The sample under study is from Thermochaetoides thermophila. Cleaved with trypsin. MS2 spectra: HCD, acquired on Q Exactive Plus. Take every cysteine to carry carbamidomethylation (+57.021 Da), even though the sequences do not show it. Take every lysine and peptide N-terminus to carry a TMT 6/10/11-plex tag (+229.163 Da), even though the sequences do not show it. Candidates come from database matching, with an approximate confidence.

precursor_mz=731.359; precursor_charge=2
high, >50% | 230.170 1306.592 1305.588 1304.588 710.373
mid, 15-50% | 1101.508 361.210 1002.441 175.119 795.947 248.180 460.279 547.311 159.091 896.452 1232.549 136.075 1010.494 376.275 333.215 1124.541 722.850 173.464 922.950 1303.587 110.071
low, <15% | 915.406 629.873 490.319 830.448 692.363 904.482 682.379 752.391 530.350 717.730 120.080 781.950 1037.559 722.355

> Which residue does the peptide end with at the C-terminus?
R (arginine).

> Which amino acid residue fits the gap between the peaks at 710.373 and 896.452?
The gap amounts to 186.079; the matching residue is tryptophan (W) at residue mass 186.079.

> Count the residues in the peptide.
Length: 9 residues.

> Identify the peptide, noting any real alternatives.
  MVSYWNNYR: 99%

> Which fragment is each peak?
175.12: y1
915.41: y6
1002.44: y7
1101.51: y8
361.21: b1
460.28: b2
547.31: b3
710.37: b4
896.45: b5
1010.49: b6
1124.54: b7
692.36: b4-H2O
333.22: a1
682.38: a4
722.36: prec-H2O++
722.85: prec-NH3++
136.08: imm Y
159.09: imm W
230.17: cleaved tag

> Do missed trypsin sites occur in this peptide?
No site was missed.

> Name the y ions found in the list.
y1, y6, y7 and y8.